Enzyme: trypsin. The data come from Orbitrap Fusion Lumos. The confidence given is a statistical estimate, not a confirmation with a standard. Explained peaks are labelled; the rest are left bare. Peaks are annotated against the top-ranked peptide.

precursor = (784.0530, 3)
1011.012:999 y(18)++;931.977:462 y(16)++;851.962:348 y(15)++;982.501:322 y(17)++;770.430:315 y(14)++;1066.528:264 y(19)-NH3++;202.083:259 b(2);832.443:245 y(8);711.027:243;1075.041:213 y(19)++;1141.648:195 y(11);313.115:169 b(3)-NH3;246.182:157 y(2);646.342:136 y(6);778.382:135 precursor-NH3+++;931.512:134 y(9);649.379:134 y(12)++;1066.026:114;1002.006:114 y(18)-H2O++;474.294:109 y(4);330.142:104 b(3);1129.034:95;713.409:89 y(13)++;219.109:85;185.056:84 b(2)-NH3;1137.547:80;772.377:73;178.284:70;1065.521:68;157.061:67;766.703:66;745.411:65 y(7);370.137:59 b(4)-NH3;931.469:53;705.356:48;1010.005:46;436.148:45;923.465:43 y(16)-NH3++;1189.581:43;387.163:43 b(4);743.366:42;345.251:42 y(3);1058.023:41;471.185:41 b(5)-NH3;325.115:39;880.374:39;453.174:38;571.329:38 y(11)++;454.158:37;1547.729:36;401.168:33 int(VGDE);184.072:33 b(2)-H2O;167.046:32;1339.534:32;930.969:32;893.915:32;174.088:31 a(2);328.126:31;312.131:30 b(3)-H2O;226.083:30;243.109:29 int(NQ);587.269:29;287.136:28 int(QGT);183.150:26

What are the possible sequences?
SNQGTC(cam)YNQRPIVSVGDEVVK
Probability: 99%

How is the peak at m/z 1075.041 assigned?
m/z 1075.041 = y(19)++; the last 19 residues (QGTCYNQRPIVSVGDEVVK), charge 2+.

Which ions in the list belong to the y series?
y2, y3, y4, y6, y7, y8, y9, y11, y12, y13, y14, y15, y16, y17, y18 and y19.

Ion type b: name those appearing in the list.
b2, b3 and b4.

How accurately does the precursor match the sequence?
By calculation the m/z is 784.0534, which means an error of -0.5 ppm.